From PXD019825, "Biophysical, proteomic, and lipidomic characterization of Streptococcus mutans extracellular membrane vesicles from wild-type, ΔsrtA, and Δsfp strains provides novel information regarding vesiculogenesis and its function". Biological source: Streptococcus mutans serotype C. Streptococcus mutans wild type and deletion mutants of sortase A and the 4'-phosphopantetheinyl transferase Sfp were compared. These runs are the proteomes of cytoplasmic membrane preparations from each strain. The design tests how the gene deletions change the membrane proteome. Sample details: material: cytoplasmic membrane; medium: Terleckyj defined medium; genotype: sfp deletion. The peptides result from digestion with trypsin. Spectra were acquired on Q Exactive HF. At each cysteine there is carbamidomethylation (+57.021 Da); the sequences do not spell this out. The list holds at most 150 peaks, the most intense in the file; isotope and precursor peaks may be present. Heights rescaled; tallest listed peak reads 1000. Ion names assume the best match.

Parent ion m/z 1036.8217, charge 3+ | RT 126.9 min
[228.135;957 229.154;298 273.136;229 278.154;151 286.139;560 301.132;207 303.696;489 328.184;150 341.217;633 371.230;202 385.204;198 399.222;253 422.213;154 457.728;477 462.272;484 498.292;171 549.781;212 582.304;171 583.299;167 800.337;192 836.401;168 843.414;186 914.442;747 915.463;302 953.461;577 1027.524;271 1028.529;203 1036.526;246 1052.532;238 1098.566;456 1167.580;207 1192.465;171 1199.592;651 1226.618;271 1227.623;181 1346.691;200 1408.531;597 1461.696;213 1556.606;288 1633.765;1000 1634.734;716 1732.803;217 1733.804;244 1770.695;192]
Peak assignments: 278.154 y2; 800.337 y6; 1192.465 y9; 1408.531 y11; 301.132 b2; 582.304 b5; 843.414 b7; 422.213 b7^2+; 914.442 b8; 457.728 b8^2+; 1027.524 b9; 1098.566 b10; 549.781 b10^2+; 1226.618 b11; 273.136 a2; 328.184 internal IDV; 1028.529 b9 13C; 1227.623 b11 13C
Peptide: HYPIAFNALAQIDVFTDNDYTYEEMK
Est. probability: 90%
Close rivals: none
Chemical formula: C142H202N32O45S | Calculated mass: 3107.4223 Da | Error: +6.8 ppm | Share of listed intensity explained: 34% | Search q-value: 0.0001 | Organism: Streptococcus mutans | Observed mass: 3107.443 Da | Stretches of unproven order: H1-Y2, P3-A5, F6-N7, I12-F15, T16-D17, N18-Y20, T21-E24, M25-K26